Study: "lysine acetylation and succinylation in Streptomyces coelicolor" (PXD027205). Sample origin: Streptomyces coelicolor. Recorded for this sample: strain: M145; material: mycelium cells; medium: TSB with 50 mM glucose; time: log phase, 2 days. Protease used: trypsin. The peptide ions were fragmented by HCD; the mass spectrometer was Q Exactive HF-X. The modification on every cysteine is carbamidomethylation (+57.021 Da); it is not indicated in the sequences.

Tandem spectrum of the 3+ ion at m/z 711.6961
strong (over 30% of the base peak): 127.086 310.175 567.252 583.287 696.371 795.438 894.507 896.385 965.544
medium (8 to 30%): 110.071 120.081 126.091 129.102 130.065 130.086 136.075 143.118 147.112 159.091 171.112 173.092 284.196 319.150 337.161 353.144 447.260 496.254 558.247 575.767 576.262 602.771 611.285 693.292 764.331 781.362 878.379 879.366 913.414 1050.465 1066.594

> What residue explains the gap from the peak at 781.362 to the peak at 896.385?
The spacing of 115.023 matches aspartate (D), whose residue mass is 115.027.

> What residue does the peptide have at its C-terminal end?
It is lysine (K).

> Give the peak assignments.
147.112 -> y1, 310.175 -> y2, 496.254 -> y3, 583.287 -> y4, 696.371 -> y5, 795.438 -> y6, 894.507 -> y7, 965.544 -> y8, 1066.594 -> y9, 337.161 -> b3, 781.362 -> b7, 896.385 -> b8, 129.102 -> y1-18, 130.086 -> y1-17, 319.150 -> b3-18, 693.292 -> b6-17, 764.331 -> b7-17, 878.379 -> b8-18, 879.366 -> b8-17, 1050.465 -> b9-17, 575.767 -> b10-18^2, 576.262 -> b10-17^2, 611.285 -> b11-18^2, 143.118 -> int AV-28, 171.112 -> int AV, 173.092 -> int TA, 110.071 -> imm. H, 120.081 -> imm. F, 136.075 -> imm. Y, 159.091 -> imm. W

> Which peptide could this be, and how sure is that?
QAHPEFADK[Carbamyl]TAVVLSWYK [0.90]

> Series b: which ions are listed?
b3, b7 and b8.

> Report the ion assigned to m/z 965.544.
The peak at m/z 965.544 is assigned to y8, which represents the last 8 residues (AVVLSWYK), charge 1+.

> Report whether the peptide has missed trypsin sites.
The peptide contains none.